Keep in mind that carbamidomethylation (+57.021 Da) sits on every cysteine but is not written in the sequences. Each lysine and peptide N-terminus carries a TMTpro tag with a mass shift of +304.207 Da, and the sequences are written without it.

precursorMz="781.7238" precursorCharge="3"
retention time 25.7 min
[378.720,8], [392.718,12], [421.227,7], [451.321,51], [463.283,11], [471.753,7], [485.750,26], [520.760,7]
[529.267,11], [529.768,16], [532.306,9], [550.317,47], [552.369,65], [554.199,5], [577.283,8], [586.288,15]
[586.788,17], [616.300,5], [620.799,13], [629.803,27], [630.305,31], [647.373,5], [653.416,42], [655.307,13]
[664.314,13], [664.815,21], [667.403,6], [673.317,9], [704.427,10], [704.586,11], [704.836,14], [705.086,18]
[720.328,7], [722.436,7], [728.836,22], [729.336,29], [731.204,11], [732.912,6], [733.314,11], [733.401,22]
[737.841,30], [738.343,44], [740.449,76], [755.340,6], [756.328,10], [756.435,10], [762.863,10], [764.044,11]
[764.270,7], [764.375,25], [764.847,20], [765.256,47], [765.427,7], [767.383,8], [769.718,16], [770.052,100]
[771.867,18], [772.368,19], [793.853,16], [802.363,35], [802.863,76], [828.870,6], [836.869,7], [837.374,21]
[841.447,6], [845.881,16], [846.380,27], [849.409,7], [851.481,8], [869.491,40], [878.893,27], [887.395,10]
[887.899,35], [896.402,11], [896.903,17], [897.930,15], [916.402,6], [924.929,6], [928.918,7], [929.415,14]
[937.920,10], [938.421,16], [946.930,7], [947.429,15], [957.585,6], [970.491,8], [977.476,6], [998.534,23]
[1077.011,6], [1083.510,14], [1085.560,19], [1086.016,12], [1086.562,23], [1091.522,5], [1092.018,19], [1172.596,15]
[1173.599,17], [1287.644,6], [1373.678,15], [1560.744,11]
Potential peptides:
#1 SASPHGESNSSEESTTK (firm, 99%)
Mods: only the fixed ones; Chemical formula: C83[13C]14H157N23[15N]4O39; Mass error: +0.5 ppm; Matched intensity: 56%; Backbone bonds with an ion: 15 of 16; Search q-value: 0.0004; Protein's organism: Plasmodium falciparum; Order not fixed by the main ion series: S1-A2
Explained peaks: 392.718: b5^2+, 421.227: b6^2+, 451.321: y1, 463.283: b2, 485.750: b7^2+, 529.267: b8^2+, 532.306: b3-18, 550.317: b3, 552.369: y2, 577.283: b9-18^2+, 586.288: b9^2+, 586.788: b9^2+ 13C, 620.799: b10-18^2+, 629.803: b10^2+, 630.305: b10^2+ 13C, 647.373: b4, 653.416: y3, 664.314: b11-18^2+, 664.815: b11-18^2+ 13C, 673.317: b11^2+, 722.436: y4-18, 728.836: b12-18^2+, 729.336: b12-17^2+, 737.841: b12^2+, 738.343: b12^2+ 13C, 740.449: y4, 793.853: b13-17^2+, 802.363: b13^2+, 836.869: b14-18^2+, 841.447: b6, 845.881: b14^2+, 846.380: b14^2+ 13C, 851.481: y5-18, 869.491: y5, 887.395: b15-18^2+, 896.402: b15^2+, 896.903: b15^2+ 13C, 937.920: b16-18^2+, 938.421: b16-17^2+, 946.930: b16^2+, 947.429: b16^2+ 13C, 970.491: b7, 998.534: y6, 1085.560: y7, 1086.562: y7 13C, 1172.596: y8, 1173.599: y8 13C, 1373.678: y10

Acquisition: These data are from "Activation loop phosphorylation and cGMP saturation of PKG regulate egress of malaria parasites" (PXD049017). The sample analysed here came from Plasmodium falciparum 3D7. Experimental condition: strain: 3D7; material: schizonts; treatment: compound 2 for 2 h then washout for 15 min; extract: phosphopeptides (SMOAC TiO2 and Fe-NTA), high pH reversed-phase fraction; tmt mix: PKG-GFP control, pkg T695A and pkg T695E lines (rapamycin treated), 3 biological x 2 technical replicates; fraction: 4. enzyme=trypsin. Acquisition: CID on Orbitrap Eclipse.